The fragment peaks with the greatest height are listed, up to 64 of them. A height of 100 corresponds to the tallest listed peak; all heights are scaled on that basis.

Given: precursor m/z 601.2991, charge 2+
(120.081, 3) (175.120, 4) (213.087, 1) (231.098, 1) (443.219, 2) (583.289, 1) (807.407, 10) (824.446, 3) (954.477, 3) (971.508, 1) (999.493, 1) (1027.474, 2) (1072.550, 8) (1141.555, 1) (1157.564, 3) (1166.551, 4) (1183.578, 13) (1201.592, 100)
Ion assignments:
y(1)+ 175.120
y(3)+ 443.219
y(7)+ 971.508
y(8)+ 1072.550
b(2)+ 231.098
b(8)+ 1027.474
y(6)-NH3+ 807.407
y(7)-NH3+ 954.477
b(2)-H2O+ 213.087
prec+ 1201.592
F immonium 120.081
Proposed peptides:
1. ETFPQRHMR [high, 99%]
Modified residues: none | Mass error: +1.2 ppm | Explained intensity: 84% | Cleavages seen: 4 of 8 | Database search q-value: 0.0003 | Residues whose order the peaks leave open: F3-R6, H7-M8

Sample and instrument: Source organism: Homo sapiens. Sample conditions: extract: MHC class I immunoprecipitated peptides. The peptides under study were measured in the absence of a protease digestion step. Acquired on orbitrap.